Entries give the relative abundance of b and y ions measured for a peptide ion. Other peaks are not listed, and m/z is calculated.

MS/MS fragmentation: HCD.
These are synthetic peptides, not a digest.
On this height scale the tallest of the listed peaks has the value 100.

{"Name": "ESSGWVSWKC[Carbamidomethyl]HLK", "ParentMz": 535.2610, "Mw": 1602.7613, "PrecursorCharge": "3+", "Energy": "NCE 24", "ms2": [[147.113, 5, "y1"], [217.082, 5, "b2"], [260.197, 3, "y2"], [343.194, 4, "y5++"], [436.234, 10, "y6++"], [479.750, 71, "y7++"], [529.284, 87, "y8++"], [557.286, 6, "y4"], [622.324, 72, "y9++"], [650.835, 95, "y10++"], [694.351, 100, "y11++"], [729.335, 2, "b12++"], [737.867, 19, "y12++"], [871.461, 2, "y6"], [958.493, 5, "y7"], [1057.561, 1, "y8"]]}

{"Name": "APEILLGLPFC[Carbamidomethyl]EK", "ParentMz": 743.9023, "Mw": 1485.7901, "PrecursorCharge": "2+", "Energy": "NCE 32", "ms2": [[147.113, 2, "y1"], [169.097, 18, "b2"], [276.155, 2, "y2"], [298.140, 51, "b3"], [411.224, 26, "b4"], [436.186, 18, "y3"], [524.308, 18, "b5"], [583.254, 5, "y4"], [637.392, 5, "b6"], [680.307, 100, "y5"], [694.413, 5, "b7"], [708.384, 1, "y12++"], [793.391, 13, "y6"], [807.497, 2, "b8"], [850.413, 64, "y7"], [963.497, 49, "y8"], [1076.581, 35, "y9"], [1189.665, 12, "y10"], [1318.708, 8, "y11"]]}

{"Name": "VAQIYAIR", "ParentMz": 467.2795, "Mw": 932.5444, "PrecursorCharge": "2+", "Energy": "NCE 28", "ms2": [[171.113, 34, "b2"], [175.119, 15, "y1"], [261.655, 8, "y4++"], [288.203, 11, "y2"], [299.171, 41, "b3"], [359.240, 26, "y3"], [382.227, 6, "y6++"], [412.255, 4, "b4"], [417.745, 3, "y7++"], [522.303, 100, "y4"], [635.388, 95, "y5"], [763.446, 84, "y6"], [834.483, 46, "y7"]]}

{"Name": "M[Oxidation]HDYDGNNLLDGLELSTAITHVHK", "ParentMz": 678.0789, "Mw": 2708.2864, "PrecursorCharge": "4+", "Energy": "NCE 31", "ms2": [[147.113, 29, "y1"], [284.172, 34, "y2"], [285.102, 20, "b2"], [311.177, 4, "y5++"], [368.124, 4, "b6++"], [383.240, 11, "y3"], [400.129, 14, "b3"], [403.238, 4, "y7++"], [425.145, 5, "b7++"], [450.258, 4, "y12+++"], [453.761, 4, "y8++"], [482.167, 62, "b8++"], [497.277, 5, "y9++"], [520.299, 20, "y4"], [538.709, 32, "b9++"], [553.819, 16, "y10++"], [563.192, 20, "b4"], [618.341, 21, "y11++"], [621.347, 41, "y5"], [674.883, 7, "y12++"], [678.219, 9, "b5"], [703.394, 36, "y13++"], [734.431, 30, "y6"], [735.240, 16, "b6"], [760.907, 75, "y14++"], [805.468, 21, "y7"], [817.449, 73, "y15++"], [849.283, 48, "b7"], [873.991, 5, "y16++"], [906.516, 36, "y8"], [931.013, 5, "y17++"], [963.326, 100, "b8"], [993.548, 71, "y9"], [1016.545, 7, "y19++"], [1076.410, 16, "b9"], [1106.632, 30, "y10"], [1235.674, 20, "y11"], [1405.780, 4, "y13"]]}

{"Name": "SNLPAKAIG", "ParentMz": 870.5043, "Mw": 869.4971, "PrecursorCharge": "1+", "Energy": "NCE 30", "ms2": [[189.123, 2, "y2"], [202.082, 48, "b2"], [315.166, 36, "b3"], [388.255, 34, "y4"], [412.219, 10, "b4"], [483.256, 16, "b5"], [556.345, 76, "y6"], [611.351, 12, "b6"], [669.429, 11, "y7"], [682.388, 100, "b7"], [795.472, 49, "b8"]]}

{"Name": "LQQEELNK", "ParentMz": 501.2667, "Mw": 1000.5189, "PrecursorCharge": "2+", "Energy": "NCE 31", "ms2": [[147.113, 16, "y1"], [242.150, 63, "b2"], [261.156, 36, "y2"], [370.208, 6, "b3"], [374.240, 27, "y3"], [380.695, 1, "y6++"], [444.725, 6, "y7++"], [499.251, 1, "b4"], [503.282, 22, "y4"], [628.294, 4, "b5"], [632.325, 37, "y5"], [760.384, 100, "y6"], [855.421, 1, "b7"], [888.442, 17, "y7"]]}

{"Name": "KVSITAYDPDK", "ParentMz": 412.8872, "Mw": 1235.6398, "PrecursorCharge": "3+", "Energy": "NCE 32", "ms2": [[147.113, 18, "y1"], [180.100, 2, "y3++"], [228.171, 5, "b2"], [262.140, 19, "y2"], [315.203, 6, "b3"], [359.193, 100, "y3"], [428.287, 13, "b4"], [474.219, 17, "y4"], [529.334, 4, "b5"], [600.372, 7, "b6"], [637.283, 14, "y5"], [708.320, 11, "y6"], [809.368, 1, "y7"]]}

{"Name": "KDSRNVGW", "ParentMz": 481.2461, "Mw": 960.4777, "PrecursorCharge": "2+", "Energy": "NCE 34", "ms2": [[205.097, 26, "y1"], [244.129, 4, "b2"], [262.119, 28, "y2"], [301.156, 4, "b5++"], [350.690, 7, "b6++"], [361.187, 1, "y3"], [379.201, 10, "b7++"], [487.262, 3, "b4"], [601.305, 8, "b5"], [631.331, 3, "y5"], [700.374, 10, "b6"], [718.363, 50, "y6"], [757.395, 21, "b7"], [833.390, 100, "y7"]]}

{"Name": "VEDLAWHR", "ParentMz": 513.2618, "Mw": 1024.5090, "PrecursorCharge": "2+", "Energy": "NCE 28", "ms2": [[175.119, 14, "y1"], [229.118, 37, "b2"], [285.151, 3, "y4++"], [312.178, 17, "y2"], [341.693, 6, "y5++"], [344.145, 36, "b3"], [399.206, 19, "y6++"], [457.229, 4, "b4"], [463.728, 21, "y7++"], [498.257, 36, "y3"], [528.266, 5, "b5"], [569.294, 48, "y4"], [682.378, 26, "y5"], [714.346, 2, "b6"], [797.405, 100, "y6"], [851.405, 3, "b7"], [926.448, 31, "y7"]]}

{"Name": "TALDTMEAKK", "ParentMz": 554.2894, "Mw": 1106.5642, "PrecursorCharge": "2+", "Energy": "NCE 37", "ms2": [[147.113, 27, "y1"], [173.092, 100, "b2"], [275.208, 29, "y2"], [286.176, 5, "b3"], [346.245, 31, "y3"], [354.191, 3, "y6++"], [401.203, 5, "b4"], [411.705, 3, "y7++"], [468.247, 6, "y8++"], [475.287, 16, "y4"], [503.766, 4, "y9++"], [606.328, 19, "y5"], [633.291, 1, "b6"], [707.376, 49, "y6"], [822.403, 73, "y7"], [935.487, 56, "y8"], [1006.524, 7, "y9"]]}

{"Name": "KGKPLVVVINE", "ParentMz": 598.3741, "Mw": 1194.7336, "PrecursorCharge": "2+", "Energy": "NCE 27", "ms2": [[148.060, 15, "y1"], [186.124, 3, "b2"], [262.103, 100, "y2"], [314.219, 15, "b3"], [361.750, 13, "b7++"], [375.187, 29, "y3"], [411.284, 38, "b8++"], [467.826, 20, "b9++"], [474.256, 10, "y4"], [524.355, 5, "b5"], [524.847, 26, "b10++"], [573.324, 5, "y5"], [623.424, 27, "b6"], [672.393, 1, "y6"], [722.492, 43, "b7"], [821.561, 73, "b8"], [882.529, 3, "y8"], [934.645, 87, "b9"], [1048.688, 9, "b10"], [1067.646, 3, "y10"]]}

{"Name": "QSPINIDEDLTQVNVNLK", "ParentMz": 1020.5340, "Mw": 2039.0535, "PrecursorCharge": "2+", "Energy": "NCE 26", "ms2": [[147.113, 13, "y1"], [216.098, 14, "b2"], [260.197, 9, "y2"], [374.240, 39, "y3"], [426.235, 11, "b4"], [473.308, 16, "y4"], [540.278, 10, "b5"], [587.351, 59, "y5"], [653.362, 15, "b6"], [686.420, 27, "y6"], [768.389, 9, "b7"], [814.478, 23, "y7"], [897.431, 4, "b8"], [912.989, 100, "y16++"], [915.526, 37, "y8"], [956.505, 10, "y17++"], [1028.610, 23, "y9"], [1143.637, 28, "y10"], [1272.679, 25, "y11"], [1387.706, 95, "y12"], [1453.717, 5, "b13"], [1500.790, 29, "y13"], [1614.833, 34, "y14"], [1824.970, 10, "y16"]]}